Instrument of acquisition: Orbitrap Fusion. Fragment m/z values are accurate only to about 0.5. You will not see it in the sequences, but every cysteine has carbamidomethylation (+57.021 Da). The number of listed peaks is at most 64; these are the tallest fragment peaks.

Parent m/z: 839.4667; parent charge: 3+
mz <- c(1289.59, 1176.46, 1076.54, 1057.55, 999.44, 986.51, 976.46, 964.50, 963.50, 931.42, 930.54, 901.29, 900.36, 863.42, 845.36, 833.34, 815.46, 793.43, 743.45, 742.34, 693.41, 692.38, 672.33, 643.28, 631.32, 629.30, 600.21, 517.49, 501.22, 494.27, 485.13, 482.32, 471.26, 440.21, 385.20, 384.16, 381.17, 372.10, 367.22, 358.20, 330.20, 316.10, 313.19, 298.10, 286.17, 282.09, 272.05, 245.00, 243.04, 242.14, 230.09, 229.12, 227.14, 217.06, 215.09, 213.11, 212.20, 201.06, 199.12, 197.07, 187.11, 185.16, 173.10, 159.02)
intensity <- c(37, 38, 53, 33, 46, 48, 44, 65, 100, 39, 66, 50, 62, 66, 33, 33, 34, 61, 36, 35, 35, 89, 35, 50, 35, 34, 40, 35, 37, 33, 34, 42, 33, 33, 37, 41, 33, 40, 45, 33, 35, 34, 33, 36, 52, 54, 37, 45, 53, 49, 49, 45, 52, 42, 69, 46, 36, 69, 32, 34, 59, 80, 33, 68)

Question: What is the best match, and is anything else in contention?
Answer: GEDEAELALSLLAQLGITPLPLSR(+10.01) [99%]

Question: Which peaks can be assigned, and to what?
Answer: 159.02 [a2]; 185.16 [y1]; 187.11 [b2]; 272.05 [y2]; 482.32 [y4]; 631.32 [b6]; 692.38 [y6]; 693.41 [y6+i]; 793.43 [y7]; 963.50 [y9]; 964.50 [y9+i]; 1076.54 [y10]

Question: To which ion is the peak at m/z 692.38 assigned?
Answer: Ion y6 is the peak at m/z 692.38: the last 6 residues (PLPLSR), charge 1+.

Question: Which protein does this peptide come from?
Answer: Microtubule-associated protein 1S (MAP1S, Q66K74), residues 351 to 374.

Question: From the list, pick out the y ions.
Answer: y1, y2, y4, y6, y7, y9 and y10.